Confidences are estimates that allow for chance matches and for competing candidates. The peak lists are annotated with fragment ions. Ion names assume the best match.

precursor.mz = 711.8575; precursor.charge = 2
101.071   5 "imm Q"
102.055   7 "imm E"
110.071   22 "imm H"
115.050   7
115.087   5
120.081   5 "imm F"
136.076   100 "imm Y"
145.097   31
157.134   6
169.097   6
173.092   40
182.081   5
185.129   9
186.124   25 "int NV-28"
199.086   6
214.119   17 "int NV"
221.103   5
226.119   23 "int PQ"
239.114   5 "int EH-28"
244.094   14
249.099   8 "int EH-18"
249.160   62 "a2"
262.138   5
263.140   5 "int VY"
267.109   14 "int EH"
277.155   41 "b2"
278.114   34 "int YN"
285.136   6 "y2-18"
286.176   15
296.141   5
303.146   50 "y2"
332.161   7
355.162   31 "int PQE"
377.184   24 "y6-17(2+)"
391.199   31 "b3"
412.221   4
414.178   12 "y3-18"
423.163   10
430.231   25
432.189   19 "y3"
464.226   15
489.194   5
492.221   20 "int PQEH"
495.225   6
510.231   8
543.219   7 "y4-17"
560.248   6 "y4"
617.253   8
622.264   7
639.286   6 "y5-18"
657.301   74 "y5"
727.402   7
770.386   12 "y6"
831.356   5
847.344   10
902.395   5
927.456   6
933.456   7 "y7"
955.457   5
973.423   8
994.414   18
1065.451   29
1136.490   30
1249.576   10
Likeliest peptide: IYNVYLPQEHF - 0.99
Modifications: none
Chemical formula: C69H95N15O18
Theoretical neutral mass: 1421.6980 Da
Mass error: +1.8 ppm
Explained intensity: 63%
Bond coverage: 8 of 10
Measured neutral mass: 1421.700 Da
Order not shown by the fragments: I1-Y2, H10-F11

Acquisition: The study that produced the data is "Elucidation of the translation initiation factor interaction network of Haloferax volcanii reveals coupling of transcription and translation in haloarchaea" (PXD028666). The sample was sourced from Haloferax volcanii. The study maps the protein-protein interaction network of archaeal translation initiation factors and RNA polymerase subunits in Haloferax volcanii. N-terminally His6-tagged baits were overproduced in deletion or wild-type strains, affinity isolated under high salt, and co-isolated proteins identified by LC-MS/MS, with DHFR-overproducing and empty-vector strains as negative controls, in three biological replicates. Sample conditions: material: cytoplasmic extract, nickel affinity eluate; extract: His6-tag co-affinity isolation, tryptic digest. The protease here was trypsin. Instrument and fragmentation method: LTQ Orbitrap Velos, HCD.